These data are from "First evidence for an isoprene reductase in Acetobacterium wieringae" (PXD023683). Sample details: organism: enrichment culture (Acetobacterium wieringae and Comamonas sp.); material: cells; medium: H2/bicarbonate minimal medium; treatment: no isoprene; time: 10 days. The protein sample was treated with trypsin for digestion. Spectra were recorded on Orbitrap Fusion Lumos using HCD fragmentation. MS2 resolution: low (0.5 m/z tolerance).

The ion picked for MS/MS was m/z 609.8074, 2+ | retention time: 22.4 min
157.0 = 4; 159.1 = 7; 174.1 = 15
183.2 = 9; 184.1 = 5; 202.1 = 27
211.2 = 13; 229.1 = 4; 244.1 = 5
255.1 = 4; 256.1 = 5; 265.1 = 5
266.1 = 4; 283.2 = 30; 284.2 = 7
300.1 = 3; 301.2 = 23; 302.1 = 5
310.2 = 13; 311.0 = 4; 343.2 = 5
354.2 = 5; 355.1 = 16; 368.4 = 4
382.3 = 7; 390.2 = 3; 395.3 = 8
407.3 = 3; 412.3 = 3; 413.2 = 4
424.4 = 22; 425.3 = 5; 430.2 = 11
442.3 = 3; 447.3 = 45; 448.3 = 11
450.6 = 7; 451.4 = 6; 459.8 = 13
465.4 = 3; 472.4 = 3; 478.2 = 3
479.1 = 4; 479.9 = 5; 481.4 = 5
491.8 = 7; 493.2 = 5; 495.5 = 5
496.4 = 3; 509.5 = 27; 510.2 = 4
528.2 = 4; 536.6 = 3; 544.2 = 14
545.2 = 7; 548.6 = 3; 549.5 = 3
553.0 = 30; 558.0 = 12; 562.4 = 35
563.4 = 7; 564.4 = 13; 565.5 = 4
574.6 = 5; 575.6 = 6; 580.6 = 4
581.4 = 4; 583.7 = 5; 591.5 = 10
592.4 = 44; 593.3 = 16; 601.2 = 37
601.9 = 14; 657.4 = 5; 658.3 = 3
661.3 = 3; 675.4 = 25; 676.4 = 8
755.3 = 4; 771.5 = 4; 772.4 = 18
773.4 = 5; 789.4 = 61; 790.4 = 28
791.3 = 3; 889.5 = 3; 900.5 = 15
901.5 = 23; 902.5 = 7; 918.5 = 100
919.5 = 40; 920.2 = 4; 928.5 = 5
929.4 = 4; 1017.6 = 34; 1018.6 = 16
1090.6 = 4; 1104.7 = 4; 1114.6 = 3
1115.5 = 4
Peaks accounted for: y3 +SRK (390.2); y4 +G (447.3); y5 +D (562.4); y6 +L (675.4); y7 +N (789.4); y8 +E (918.5); y8 2+ (459.8); y9 +V (1017.6); y9 2+ (509.5); y10 +S (1104.7); y10 2+ (553.0); b2 +NS (202.1); b3 +V (301.2); b4 +E (430.2); b5 +N (544.2); b7 +LD (772.4); y7-H2O (771.5); y8-H2O (900.5); y8-NH3 (901.5); b3-H2O (283.2); b4-H2O (412.3); b4-NH3 (413.2); b7-NH3 (755.3); a2 (174.1); precursor-H2O 2+ (601.2); y4 M+1 (448.3); y5 M+1 (563.4); y6 M+1 (676.4); b7 M+1 (773.4); y7 M+1 (790.4); y8-NH3 M+1 (902.5); y8 M+1 (919.5); y9 M+1 (1018.6)
Possible peptides:
- NSVENLDGSRK [very high]
Modified residues: none
Formula: C48H83N17O20
Theoretical neutral mass: 1217.6000 Da
Explained intensity: 63%
Bond coverage: 8 of 10
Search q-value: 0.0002
Measured neutral mass: 1217.600 Da
Order not fixed by the main ion series: S9-K11